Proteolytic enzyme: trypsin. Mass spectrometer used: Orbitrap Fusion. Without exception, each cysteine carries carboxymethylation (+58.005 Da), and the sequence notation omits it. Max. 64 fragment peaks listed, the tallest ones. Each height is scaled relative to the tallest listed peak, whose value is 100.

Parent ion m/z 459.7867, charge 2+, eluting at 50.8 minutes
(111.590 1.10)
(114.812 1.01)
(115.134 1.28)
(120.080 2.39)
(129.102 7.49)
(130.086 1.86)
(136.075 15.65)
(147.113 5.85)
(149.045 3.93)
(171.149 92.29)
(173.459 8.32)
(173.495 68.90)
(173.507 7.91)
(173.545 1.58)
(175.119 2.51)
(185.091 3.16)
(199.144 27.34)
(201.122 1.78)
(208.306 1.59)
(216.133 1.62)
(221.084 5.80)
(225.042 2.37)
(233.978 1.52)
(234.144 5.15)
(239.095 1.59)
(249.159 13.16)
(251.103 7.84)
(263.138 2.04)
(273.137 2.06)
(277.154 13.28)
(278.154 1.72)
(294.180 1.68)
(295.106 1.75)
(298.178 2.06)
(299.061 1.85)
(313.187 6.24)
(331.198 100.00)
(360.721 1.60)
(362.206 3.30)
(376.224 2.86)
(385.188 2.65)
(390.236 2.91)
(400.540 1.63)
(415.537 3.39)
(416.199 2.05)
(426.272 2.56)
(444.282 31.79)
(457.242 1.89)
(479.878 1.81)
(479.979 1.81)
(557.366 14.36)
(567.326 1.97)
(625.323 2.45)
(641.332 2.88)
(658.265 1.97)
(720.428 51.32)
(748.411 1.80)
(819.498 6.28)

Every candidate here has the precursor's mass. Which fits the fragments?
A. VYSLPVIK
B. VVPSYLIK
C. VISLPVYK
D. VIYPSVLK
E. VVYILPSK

Option E: VVYILPSK. Matched ions (b and y): 3 for A, 5 for B, 2 for C, 3 for D and 10 for E.

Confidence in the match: confident
Interpreted peaks: y1-H2O+ = 129.10, y1-NH3+ = 130.09, imm Y = 136.08, y1+ = 147.11, a2+ = 171.15, internal PS = 185.09, b2+ = 199.14, y2-H2O+ = 216.13, y2+ = 234.14, internal YI-CO = 249.16, internal VY = 263.14, internal YI = 277.15, internal LPS = 298.18, y3-H2O+ = 313.19, y3+ = 331.20, y6++ = 360.72, b3+ = 362.21, internal VYI = 376.22, internal YIL = 390.24, y4-H2O+ = 426.27, y4+ = 444.28, y5+ = 557.37, y6+ = 720.43, y7+ = 819.50